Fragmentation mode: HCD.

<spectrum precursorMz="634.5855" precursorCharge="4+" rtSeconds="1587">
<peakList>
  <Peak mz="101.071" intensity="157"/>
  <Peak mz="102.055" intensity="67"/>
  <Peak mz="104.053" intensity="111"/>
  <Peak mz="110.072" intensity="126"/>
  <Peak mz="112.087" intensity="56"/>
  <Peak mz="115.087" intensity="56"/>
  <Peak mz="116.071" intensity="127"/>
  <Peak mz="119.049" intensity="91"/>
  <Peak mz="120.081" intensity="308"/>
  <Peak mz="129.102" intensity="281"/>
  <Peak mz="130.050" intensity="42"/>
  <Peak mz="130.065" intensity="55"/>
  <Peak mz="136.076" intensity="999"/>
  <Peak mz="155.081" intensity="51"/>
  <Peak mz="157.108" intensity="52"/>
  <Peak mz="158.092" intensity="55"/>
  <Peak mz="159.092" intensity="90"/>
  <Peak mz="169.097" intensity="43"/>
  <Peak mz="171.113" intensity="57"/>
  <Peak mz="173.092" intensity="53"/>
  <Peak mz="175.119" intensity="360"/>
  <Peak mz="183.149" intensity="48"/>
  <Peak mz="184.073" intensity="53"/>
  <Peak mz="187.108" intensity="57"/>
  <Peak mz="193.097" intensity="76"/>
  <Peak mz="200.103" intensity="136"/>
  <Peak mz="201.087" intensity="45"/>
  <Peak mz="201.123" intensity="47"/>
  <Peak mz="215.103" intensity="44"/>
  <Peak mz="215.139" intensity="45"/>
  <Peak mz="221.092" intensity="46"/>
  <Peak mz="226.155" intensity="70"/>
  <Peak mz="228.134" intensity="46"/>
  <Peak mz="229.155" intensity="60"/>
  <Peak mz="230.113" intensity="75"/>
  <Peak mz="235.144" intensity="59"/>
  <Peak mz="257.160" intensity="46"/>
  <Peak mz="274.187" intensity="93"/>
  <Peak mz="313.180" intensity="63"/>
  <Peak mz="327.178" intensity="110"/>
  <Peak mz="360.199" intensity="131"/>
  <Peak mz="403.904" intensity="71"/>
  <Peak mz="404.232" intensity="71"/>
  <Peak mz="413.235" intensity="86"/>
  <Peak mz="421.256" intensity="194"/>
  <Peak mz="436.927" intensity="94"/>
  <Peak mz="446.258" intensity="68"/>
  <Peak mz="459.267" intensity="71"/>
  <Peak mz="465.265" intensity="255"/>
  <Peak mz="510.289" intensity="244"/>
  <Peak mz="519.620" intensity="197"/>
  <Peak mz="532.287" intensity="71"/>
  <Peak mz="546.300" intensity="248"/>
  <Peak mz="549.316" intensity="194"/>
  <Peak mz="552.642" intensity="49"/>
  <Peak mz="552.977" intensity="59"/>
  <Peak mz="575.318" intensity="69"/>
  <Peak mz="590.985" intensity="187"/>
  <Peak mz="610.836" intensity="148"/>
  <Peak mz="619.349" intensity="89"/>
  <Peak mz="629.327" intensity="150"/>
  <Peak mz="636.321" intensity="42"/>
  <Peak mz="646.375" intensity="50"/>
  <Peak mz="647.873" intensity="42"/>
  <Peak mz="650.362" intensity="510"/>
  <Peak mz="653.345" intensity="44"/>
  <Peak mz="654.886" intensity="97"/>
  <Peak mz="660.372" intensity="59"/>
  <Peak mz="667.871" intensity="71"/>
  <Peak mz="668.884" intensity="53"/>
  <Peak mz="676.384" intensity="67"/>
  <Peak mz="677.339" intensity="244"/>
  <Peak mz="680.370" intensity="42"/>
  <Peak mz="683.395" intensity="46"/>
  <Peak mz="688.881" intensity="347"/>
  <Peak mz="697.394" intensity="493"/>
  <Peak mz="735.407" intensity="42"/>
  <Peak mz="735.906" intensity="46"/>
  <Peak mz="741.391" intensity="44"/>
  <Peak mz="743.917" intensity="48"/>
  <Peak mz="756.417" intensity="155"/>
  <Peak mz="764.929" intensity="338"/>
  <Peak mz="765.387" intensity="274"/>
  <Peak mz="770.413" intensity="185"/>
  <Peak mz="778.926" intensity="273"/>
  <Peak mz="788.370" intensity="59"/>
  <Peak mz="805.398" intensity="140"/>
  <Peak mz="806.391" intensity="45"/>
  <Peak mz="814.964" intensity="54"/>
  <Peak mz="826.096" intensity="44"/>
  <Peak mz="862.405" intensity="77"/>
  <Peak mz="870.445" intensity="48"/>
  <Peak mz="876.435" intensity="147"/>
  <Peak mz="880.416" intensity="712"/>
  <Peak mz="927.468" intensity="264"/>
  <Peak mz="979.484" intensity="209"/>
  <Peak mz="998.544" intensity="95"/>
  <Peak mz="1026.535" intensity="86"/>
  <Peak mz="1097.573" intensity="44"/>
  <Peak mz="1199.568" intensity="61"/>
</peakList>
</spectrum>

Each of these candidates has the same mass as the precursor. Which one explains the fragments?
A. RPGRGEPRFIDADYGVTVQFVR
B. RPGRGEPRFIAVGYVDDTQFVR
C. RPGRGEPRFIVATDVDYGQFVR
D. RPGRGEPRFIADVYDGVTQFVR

RPGRGEPRFIAVGYVDDTQFVR, labeled B. Per candidate, the matched b and y ions number 6 for A, 22 for B, 9 for C and 10 for D.

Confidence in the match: 99%
Peak identities: imm(Q) = 101.071, imm(E) = 102.055, imm(R-NH3) = 112.087, imm(F) = 120.081, imm(Y) = 136.076, internal PG = 155.081, y1-H2O = 157.108, y1-NH3 = 158.092, internal AV = 171.113, y1 = 175.119, internal VD-CO = 187.108, internal GY-CO = 193.097, internal VD = 215.103, internal GY = 221.092, internal AVG = 228.134, internal TQ = 230.113, y2-NH3 = 257.160, y2 = 274.187, b6²⁺ = 327.178, y3-NH3 = 404.232, b11³⁺ = 413.235, y3 = 421.256, b12³⁺ = 446.258, b13³⁺ = 465.265, b14³⁺ = 519.620, y4-NH3 = 532.287, y4 = 549.316, b15³⁺ = 552.642, b15³⁺ isotope = 552.977, b10-NH3²⁺ = 575.318, b16³⁺ = 590.985, b11-NH3²⁺ = 610.836, b11²⁺ = 619.349, b17³⁺ = 629.327, b6-NH3 = 636.321, y5 = 650.362, b6 = 653.345, b12-NH3²⁺ = 660.372, b12²⁺ = 668.884, b13-NH3²⁺ = 688.881, b13²⁺ = 697.394, y6 = 765.387, b14-NH3²⁺ = 770.413, b14²⁺ = 778.926, y7-H2O = 862.405, y7 = 880.416, y8 = 979.484, y10 = 1199.568